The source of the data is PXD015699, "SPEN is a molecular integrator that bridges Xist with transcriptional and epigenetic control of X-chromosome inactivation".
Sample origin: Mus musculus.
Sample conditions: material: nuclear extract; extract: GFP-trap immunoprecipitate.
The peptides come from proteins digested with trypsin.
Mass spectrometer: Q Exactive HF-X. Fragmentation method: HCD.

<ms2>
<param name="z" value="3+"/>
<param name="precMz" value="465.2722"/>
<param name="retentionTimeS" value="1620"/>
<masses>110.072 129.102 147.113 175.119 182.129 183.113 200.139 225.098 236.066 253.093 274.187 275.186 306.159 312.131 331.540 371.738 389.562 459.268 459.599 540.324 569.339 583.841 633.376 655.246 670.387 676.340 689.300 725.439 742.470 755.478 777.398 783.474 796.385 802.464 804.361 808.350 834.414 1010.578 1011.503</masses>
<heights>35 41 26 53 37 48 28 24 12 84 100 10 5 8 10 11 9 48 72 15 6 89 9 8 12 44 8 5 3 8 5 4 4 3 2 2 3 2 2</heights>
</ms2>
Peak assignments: y1 +R at 175.12 | y6 at 742.47 | y6^2 at 371.74 | y9^2 +SHI at 540.32 | y10^2 +S at 583.84 | y10^3 at 389.56 | y11^2 +V at 633.38 | y6-NH3 at 725.44 | a2 at 200.14 | precursor-H2O^3 at 459.27 | precursor-NH3^3 at 459.60 | int SH at 225.10 | int SSH at 312.13 | imm. H at 110.07
Candidate: QVSSHIQVLARR
Probability correct: 90%
Formula: C59H104N22O17
Monoisotopic mass: 1392.7950 Da
Precursor mass error: -0.2 ppm
Backbone bonds with an ion: 5 of 11
Observed mass: 1392.795 Da
Stretches of unproven order: S4-I6, Q7-R11